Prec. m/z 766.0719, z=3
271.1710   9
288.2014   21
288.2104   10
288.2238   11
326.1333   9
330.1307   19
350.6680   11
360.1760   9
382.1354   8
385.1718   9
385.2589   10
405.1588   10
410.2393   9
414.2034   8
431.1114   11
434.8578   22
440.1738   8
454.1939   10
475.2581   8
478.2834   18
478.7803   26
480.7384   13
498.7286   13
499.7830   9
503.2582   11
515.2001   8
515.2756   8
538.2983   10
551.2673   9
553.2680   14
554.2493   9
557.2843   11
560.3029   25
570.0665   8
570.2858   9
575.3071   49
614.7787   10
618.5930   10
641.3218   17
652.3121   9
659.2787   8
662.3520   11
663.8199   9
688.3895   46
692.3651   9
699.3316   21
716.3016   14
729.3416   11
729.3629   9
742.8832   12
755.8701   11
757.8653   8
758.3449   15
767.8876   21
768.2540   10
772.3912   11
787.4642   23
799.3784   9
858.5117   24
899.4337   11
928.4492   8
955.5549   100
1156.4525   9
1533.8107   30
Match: EVDGGLQTVDVDLPAVITADLR [fairly confident]
Modified residues: none
Calculated monoisotopic mass: 2295.1958 Da
Matched intensity: 38%
Cleavages seen: 8 of 21
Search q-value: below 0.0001
Precursor neutral mass: 2295.194 Da
Assignments:
  288.2014 y2
  575.3071 y5
  688.3895 y6
  787.4642 y7
  858.5117 y8
  955.5549 y9
  478.2834 y9²⁺
  699.3316 b7
  899.4337 b9
  326.1333 b3-H2O
  440.1738 b5-H2O
  553.2680 b6-H2O
  330.1307 internal-DVD

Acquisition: Species sampled: Caulobacter vibrioides NA1000. Sample details: strain: NA1000; medium: PYE. The protease used was trypsin. Spectrometer: timsTOF Pro.